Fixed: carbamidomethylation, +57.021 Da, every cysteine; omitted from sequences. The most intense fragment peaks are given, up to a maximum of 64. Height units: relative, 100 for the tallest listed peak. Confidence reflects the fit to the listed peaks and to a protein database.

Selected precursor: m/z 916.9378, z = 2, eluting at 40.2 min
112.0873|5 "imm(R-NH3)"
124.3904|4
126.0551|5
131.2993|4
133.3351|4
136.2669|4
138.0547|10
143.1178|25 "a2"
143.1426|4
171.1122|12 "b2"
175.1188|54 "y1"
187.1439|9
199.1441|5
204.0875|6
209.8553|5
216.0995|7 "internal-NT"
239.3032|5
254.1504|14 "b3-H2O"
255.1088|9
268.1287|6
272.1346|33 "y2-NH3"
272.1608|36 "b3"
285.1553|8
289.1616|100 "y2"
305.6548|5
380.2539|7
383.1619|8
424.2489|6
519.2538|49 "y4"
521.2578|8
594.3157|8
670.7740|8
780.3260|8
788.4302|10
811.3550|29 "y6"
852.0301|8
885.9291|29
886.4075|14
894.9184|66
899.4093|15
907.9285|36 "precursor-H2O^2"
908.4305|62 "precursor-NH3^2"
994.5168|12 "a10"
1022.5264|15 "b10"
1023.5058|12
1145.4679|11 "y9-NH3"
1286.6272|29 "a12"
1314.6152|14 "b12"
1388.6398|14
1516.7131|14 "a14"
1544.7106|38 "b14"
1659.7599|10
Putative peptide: GITINTATVEYETENR + a sodium ion in place of a proton (+21.982 Da) (site open)
Confidence: 30%
Other contenders: something else (confidence 70%)
Neutral mass: 1831.861 Da

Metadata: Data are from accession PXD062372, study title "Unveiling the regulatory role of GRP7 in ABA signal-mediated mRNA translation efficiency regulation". Sampled organism(s): Arabidopsis thaliana. Conditions of this sample: material: seedlings, 3 days old; strain: Col-0; genotype: pACTIN2::FLAG-eL18y transgenic; extract: anti-FLAG immunoprecipitate; method: in-gel digest, nanoLC-MS/MS Q Exactive. Cleaved with trypsin. Fragmented using HCD.